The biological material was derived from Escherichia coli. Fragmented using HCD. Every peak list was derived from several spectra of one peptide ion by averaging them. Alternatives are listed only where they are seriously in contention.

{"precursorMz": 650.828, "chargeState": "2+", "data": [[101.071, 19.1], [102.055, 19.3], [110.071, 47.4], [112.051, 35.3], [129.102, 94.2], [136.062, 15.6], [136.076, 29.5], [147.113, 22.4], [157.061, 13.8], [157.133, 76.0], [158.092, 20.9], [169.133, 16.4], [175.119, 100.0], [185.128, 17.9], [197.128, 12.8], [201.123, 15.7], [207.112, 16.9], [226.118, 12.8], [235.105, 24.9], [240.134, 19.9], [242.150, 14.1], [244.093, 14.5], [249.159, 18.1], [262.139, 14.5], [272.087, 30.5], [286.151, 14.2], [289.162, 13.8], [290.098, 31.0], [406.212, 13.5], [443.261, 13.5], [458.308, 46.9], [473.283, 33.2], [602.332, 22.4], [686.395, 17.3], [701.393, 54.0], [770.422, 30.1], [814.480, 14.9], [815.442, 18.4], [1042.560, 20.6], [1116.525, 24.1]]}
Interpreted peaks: y1+ +R (175.119) | y2+ +N (289.162) | y4+ +AI (473.283) | y6+ +NV (686.395) | y7+ +E (815.442) | y10+ +N[+0.9840]GE (1116.525) | b2+ +AL (185.128) | y1-NH3+ (158.092) | a2+ (157.133) | immonium E (102.055)
Candidates, best first:
1. ALN[+0.9840]GEENVAINR (0.99)
Mods: deamidation on N3 | Chemical formula: C53H89N17O21 | Calculated mass: 1299.6419 Da | Matched intensity: 31% | From protein: Sensor histidine kinase DcuS (dcuS, P0AEC8) | Order taken from the database: A1-L2, N3-E5, N7-V8, A9-I10